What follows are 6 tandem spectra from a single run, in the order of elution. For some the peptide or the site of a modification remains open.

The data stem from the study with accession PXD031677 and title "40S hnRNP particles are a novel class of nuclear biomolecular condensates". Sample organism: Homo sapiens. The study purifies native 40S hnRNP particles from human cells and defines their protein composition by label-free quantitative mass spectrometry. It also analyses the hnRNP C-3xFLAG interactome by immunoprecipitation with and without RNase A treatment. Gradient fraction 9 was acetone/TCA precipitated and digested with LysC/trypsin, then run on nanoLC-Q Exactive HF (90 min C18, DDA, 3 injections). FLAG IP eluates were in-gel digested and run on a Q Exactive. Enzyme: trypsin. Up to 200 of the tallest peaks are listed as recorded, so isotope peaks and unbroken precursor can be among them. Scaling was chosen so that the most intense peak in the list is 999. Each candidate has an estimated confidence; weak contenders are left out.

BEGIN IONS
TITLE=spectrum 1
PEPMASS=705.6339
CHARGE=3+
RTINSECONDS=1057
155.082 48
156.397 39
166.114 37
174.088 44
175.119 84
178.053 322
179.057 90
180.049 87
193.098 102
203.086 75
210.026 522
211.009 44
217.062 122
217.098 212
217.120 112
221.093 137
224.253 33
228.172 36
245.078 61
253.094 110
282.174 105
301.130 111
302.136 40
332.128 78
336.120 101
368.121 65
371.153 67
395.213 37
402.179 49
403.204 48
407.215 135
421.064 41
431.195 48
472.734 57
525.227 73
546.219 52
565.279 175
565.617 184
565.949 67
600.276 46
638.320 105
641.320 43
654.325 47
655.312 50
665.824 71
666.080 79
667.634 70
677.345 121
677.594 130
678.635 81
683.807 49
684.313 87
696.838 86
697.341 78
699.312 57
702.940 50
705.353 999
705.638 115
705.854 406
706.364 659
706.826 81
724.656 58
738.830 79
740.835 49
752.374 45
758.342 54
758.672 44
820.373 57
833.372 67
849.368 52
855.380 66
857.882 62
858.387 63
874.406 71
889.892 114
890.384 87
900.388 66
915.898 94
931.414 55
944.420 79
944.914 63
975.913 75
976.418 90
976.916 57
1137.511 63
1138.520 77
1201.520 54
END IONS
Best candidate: unassigned
Neutral mass: 2113.880 Da

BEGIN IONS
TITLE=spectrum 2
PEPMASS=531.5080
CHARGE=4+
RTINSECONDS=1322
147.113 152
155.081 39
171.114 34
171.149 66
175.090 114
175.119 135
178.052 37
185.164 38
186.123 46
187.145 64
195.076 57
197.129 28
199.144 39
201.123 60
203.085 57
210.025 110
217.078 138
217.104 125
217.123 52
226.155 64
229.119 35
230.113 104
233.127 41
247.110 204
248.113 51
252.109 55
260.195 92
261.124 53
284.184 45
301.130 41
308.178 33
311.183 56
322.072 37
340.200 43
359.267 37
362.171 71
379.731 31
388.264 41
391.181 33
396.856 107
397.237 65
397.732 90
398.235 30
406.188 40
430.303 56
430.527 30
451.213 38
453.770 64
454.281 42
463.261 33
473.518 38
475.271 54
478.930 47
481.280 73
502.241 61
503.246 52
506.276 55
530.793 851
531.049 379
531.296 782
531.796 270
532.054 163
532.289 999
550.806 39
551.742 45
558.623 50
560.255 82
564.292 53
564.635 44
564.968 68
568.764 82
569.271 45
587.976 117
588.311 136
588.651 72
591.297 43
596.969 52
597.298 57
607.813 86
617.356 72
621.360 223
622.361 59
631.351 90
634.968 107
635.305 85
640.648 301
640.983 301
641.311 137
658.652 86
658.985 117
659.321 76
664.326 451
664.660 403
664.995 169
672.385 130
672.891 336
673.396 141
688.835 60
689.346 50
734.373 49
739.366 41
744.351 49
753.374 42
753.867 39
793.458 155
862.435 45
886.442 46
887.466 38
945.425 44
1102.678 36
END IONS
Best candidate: unassigned
Neutral mass: 2122.003 Da

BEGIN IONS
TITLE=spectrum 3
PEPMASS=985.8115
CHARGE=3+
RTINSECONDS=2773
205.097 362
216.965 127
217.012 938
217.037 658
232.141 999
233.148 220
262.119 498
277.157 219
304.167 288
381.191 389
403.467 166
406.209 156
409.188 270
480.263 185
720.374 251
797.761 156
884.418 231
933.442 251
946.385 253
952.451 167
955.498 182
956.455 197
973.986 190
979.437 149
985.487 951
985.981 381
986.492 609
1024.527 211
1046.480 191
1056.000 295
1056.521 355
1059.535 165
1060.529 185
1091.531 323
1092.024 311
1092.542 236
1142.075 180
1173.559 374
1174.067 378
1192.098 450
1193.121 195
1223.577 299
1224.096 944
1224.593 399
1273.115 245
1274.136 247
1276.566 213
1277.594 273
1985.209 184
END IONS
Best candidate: not identified
Neutral mass: 2954.413 Da

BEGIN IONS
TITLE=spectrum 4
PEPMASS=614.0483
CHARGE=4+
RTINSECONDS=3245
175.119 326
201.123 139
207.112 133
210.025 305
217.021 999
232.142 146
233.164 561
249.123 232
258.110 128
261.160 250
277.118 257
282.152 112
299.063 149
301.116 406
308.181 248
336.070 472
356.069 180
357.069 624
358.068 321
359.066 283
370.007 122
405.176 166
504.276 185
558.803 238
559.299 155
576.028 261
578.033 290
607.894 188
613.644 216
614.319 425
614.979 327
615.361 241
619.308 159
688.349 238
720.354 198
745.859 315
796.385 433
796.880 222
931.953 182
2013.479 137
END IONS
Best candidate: none found
Neutral mass: 2452.164 Da

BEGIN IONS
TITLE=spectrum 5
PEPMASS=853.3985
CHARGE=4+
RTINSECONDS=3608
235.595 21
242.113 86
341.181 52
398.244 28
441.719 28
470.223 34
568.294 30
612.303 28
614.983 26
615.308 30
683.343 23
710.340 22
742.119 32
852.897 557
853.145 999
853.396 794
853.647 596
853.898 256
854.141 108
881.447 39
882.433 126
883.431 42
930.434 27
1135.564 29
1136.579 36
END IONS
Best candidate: unknown
Neutral mass: 3409.565 Da

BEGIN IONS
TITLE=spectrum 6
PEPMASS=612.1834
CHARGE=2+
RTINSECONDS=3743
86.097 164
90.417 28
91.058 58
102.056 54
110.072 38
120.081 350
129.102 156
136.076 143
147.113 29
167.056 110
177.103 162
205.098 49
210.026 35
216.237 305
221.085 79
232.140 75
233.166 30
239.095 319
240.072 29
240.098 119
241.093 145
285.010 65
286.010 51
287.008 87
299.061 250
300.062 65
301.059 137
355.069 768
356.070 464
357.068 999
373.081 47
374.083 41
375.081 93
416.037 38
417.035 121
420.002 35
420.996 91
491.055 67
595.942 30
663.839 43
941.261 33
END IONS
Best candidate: no confident match
Neutral mass: 1222.352 Da